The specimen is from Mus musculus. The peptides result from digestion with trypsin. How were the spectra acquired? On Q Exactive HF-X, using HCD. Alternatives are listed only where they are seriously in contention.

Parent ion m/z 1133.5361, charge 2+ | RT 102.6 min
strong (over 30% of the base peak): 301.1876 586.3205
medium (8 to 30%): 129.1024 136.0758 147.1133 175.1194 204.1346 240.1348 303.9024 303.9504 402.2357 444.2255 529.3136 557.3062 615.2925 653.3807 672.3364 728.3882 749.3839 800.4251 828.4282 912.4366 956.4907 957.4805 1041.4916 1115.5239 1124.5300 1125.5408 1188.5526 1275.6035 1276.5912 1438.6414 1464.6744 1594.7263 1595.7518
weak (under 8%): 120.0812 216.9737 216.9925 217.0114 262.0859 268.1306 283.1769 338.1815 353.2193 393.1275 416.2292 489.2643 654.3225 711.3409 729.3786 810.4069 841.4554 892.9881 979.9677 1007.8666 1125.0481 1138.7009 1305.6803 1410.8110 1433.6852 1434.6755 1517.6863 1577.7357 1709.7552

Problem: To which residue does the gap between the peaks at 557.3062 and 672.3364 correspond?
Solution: Between the peaks lies a gap of 115.0302, matching aspartate (D), for which the residue mass is 115.0269.

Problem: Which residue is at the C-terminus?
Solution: Lysine, symbol K.

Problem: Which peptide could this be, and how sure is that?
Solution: [Gln->pyro-Glu]-QKGFLDGVYSFEYYPSTPGK, probability 99%

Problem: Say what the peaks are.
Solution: y1 +K (147.11), y2 +G (204.13), y3 +P (301.19), y4 +T (402.24), y5 +S (489.26), y6 +P (586.32), y7 +Y (749.38), y8 +Y (912.44), y9 +E (1041.49), y10 +F (1188.55), y11 +S (1275.60), y12 +Y (1438.64), y14 +GV (1594.73), y15 +D (1709.76), b2 +[Gln->pyro-Glu]-QK (240.13), b4 +GF (444.23), b5 +L (557.31), b6 +D (672.34), b8 +GV (828.43), b13 (1517.69), y1-H2O (129.10), y3-H2O (283.18), y14-NH3 (1577.74), b6-H2O (654.32), b7-H2O (711.34), b8-H2O (810.41), a4 (416.23), a5 (529.31), p-H2O 2+ (1124.53), immonium F (120.08), immonium Y (136.08)

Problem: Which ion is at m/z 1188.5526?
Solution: m/z: 1188.5526 | Ion: y10 | Description: the last 10 residues (FEYYPSTPGK), charge 1+

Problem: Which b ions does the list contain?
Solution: b2, b4, b5, b6, b8 and b13.

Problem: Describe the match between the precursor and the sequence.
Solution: Taking 1133.5388 as the calculated m/z, the error equals -2.4 ppm.

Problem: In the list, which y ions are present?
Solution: y1, y2, y3, y4, y5, y6, y7, y8, y9, y10, y11, y12, y14 and y15.